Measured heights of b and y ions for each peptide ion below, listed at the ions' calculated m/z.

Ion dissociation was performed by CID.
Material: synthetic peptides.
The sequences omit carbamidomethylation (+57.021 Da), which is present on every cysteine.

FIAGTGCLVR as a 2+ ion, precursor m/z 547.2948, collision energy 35
175.119 3 y1
261.160 27 b2
274.187 2 y2
302.665 1 y5++
332.197 8 b3
353.189 1 y6++
381.700 1 y7++
387.271 1 y3
389.218 2 b4
417.219 10 y8++
473.761 3 y9++
490.266 6 b5
604.324 17 y5
705.371 7 y6
707.318 1 b7
762.393 24 y7
820.402 1 b8
833.430 100 y8
919.471 4 b9
946.514 1 y9

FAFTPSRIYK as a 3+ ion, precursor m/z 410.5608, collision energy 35
147.113 1 y1
212.134 1 y3++
219.113 16 b2
290.184 1 y4++
310.176 1 y2
333.700 1 y5++
366.181 2 b3
382.227 9 y6++
404.211 12 b7++
423.260 1 y3
432.751 5 y7++
460.753 1 b8++
467.229 1 b4
506.285 100 y8++
541.803 12 y9++
542.285 10 b9++
579.361 1 y4
651.314 1 b6
763.446 2 y6
807.415 1 b7
920.499 1 b8

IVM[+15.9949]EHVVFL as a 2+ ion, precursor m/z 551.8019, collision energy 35
213.160 2 b2
279.170 60 y2
360.195 2 b3
363.186 1 b6++
372.208 1 y6++
378.239 2 y3
412.720 5 b7++
445.726 1 y7++
477.307 4 y4
486.255 48 b8++
489.238 1 b4
495.260 1 y8++
614.366 1 y5
626.297 2 b5
725.365 7 b6
743.409 2 y6
824.433 100 b7
890.444 11 y7
971.502 25 b8
989.512 1 y8

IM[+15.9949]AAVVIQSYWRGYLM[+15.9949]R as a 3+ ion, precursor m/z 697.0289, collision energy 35
218.123 1 y3++
261.127 3 b2
299.655 1 y4++
322.154 1 y2
328.165 1 y5++
332.164 4 b3
403.201 2 b4
406.216 1 y6++
435.238 1 y3
499.255 1 y7++
502.269 3 b5
580.787 1 y8++
598.302 1 y4
601.338 2 b6
624.303 2 y9++
655.323 1 y5
688.332 6 y10++
714.422 1 b7
744.874 7 y11++
746.392 1 b13++
794.409 24 y12++
842.480 1 b8
843.943 22 y13++
879.461 21 y14++
884.466 1 b15++
914.980 100 y15++
929.512 1 b9
988.498 8 y16++
997.504 1 y7
1092.576 1 b10
1160.567 1 y8
1247.599 1 y9
1654.841 1 b14